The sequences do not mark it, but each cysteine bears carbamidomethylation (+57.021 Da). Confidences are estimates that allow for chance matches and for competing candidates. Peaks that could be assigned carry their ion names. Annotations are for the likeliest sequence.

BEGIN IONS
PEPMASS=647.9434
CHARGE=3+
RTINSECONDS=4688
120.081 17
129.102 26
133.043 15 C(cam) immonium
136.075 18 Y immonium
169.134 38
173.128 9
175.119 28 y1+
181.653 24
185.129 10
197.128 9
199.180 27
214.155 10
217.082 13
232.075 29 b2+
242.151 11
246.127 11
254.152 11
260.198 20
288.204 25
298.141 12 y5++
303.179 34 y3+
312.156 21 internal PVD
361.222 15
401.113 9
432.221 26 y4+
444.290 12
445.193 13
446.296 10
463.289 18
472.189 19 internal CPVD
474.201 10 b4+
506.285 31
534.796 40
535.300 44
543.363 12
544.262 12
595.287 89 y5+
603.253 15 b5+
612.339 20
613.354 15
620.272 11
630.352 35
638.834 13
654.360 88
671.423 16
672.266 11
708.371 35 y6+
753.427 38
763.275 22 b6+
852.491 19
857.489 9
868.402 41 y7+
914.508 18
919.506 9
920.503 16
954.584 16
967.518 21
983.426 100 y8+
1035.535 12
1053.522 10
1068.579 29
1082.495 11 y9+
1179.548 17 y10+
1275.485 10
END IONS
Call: ACIEECPVDCIYEGAR
Confidence: 0.99
PTMs: only the fixed ones
Share of listed intensity explained: 38%
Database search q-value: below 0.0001
Source protein: Ferredoxin (fdxC, O50433)
Protein's organism: Mycobacterium tuberculosis
Residues whose order the peaks leave open: A1-C2, I3-E4, G14-A15
Another precursor seems to contribute: SELDVVPPGDLR (2+), giving b2+ 217.08, y2+ 288.20, b4+ 445.19, b5+ 544.26, y6+ 654.36, y7+ 753.43, y8+ 852.49, y9+ 967.52

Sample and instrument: Organism: Mycobacterium tuberculosis H37Rv. Cleavage enzyme: trypsin. Acquired on Orbitrap Eclipse.